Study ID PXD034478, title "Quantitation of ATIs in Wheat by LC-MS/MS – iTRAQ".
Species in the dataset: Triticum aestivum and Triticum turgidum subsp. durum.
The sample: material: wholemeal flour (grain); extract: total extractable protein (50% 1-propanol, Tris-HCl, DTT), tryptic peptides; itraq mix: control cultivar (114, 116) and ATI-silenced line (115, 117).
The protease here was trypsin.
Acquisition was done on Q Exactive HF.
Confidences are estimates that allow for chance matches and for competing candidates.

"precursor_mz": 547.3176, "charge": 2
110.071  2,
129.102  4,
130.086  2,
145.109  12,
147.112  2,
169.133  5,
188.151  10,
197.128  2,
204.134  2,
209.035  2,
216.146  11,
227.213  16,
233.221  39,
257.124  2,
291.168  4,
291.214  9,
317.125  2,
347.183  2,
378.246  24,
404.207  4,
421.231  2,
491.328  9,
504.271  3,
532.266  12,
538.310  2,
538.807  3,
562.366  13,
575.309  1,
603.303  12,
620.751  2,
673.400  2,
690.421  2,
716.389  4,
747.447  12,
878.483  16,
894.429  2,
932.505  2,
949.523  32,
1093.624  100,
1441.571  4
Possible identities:
* [iTRAQ4plex]-AMGQAISK[iTRAQ4plex] [99%]
Elemental formula: C41[13C]6H84N12[15N]2O13S
Mass error: +0.1 ppm
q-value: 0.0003
Measured neutral mass: 1092.621 Da
Peak labels: 145.11 is whole tag, 188.15 is a1, 216.15 is b1, 257.12 is int(GQA), 291.21 is y1, 317.13 is int(MGQ), 347.18 is b2, 378.25 is y2, 404.21 is b3, 491.33 is y3, 504.27 is a4, 532.27 is b4, 538.31 is parent-H2O²⁺, 538.81 is parent-NH3²⁺, 562.37 is y4, 575.31 is a5, 603.30 is b5, 673.40 is y5-NH3, 690.42 is y5, 716.39 is b6, 747.45 is y6, 878.48 is y7, 1093.62 is parent